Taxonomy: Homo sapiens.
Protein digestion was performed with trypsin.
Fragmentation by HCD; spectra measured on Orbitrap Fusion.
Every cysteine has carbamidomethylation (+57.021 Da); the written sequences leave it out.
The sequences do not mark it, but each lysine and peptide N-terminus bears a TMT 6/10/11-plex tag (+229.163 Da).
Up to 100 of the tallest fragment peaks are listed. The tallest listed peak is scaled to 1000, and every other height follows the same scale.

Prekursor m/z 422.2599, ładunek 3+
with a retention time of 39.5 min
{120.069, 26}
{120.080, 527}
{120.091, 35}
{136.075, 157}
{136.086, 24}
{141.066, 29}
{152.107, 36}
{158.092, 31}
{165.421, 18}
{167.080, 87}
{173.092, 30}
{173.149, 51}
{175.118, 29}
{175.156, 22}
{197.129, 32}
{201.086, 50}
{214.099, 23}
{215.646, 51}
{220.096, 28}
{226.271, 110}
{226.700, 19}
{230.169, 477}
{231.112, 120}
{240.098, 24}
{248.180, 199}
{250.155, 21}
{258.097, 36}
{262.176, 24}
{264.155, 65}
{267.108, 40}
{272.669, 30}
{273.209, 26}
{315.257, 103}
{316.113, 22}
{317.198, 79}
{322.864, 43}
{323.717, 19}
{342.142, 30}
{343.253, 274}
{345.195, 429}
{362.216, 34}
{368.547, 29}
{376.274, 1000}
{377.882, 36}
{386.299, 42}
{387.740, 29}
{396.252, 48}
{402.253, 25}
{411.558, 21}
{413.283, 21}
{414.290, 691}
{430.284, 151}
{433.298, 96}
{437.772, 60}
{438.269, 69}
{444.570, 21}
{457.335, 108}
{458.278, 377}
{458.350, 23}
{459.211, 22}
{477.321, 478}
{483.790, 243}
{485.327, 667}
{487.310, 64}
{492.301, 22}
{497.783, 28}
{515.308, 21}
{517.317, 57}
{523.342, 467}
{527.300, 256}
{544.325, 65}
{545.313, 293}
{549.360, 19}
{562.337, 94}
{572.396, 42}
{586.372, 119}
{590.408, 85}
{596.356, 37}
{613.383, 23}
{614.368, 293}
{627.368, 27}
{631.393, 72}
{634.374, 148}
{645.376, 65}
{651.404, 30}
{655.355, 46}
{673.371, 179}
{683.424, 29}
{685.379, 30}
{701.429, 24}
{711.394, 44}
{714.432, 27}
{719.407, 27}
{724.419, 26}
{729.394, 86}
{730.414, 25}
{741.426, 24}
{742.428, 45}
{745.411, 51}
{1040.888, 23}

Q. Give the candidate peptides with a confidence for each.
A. LAAEQFK [highly likely, 95%]

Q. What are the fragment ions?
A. 120.080 Imm-F; 173.092 int. AE-CO; 201.086 int. AE; 230.169 tag ion; 262.176 y2(2+); 315.257 a1; 343.253 b1; 376.274 y1; 386.299 a2; 414.290 b2; 457.335 a3; 485.327 b3; 523.342 y2; 586.372 a4; 596.356 b4-H2O; 614.368 b4; 634.374 y3-NH3; 651.404 y3; 714.432 a5; 724.419 b5-H2O; 742.428 b5

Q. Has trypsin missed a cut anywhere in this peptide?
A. No.

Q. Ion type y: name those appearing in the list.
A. y1, y2 and y3.

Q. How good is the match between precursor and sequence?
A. We calculate m/z 422.2604, so the error is -1.1 ppm.